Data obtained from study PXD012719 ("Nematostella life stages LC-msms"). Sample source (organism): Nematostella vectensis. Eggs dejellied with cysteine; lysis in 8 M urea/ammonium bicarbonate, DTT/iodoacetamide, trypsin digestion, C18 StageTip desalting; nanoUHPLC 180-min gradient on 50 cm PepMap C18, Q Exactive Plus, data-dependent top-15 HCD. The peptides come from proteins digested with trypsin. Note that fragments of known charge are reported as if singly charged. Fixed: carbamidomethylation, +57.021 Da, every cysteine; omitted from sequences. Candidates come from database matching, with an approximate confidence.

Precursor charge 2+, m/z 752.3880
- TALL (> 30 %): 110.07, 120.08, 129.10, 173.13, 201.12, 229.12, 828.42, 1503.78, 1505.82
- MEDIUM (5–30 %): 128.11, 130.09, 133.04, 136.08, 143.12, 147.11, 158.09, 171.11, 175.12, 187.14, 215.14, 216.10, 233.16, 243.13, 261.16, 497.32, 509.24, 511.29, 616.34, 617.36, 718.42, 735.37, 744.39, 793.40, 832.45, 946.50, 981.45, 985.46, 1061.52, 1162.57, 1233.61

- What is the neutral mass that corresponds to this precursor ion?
  Applying (m/z − 1.00728) × 2 yields 1502.761 Da.

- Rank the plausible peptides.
  1. VELTDNNTSEILR (prob. 0.99)

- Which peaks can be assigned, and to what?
  175.12: y1 +R, 617.36: y5, 718.42: y6 +T, 832.45: y7 +N, 946.50: y8 +N, 1061.52: y9 +D, 1162.57: y10 +T, 229.12: b2 +VE, 158.09: y1-NH3, 201.12: a2

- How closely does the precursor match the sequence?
  m/z (calc) = 752.3861; error = +2.5 ppm.

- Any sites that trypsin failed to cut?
  There are none.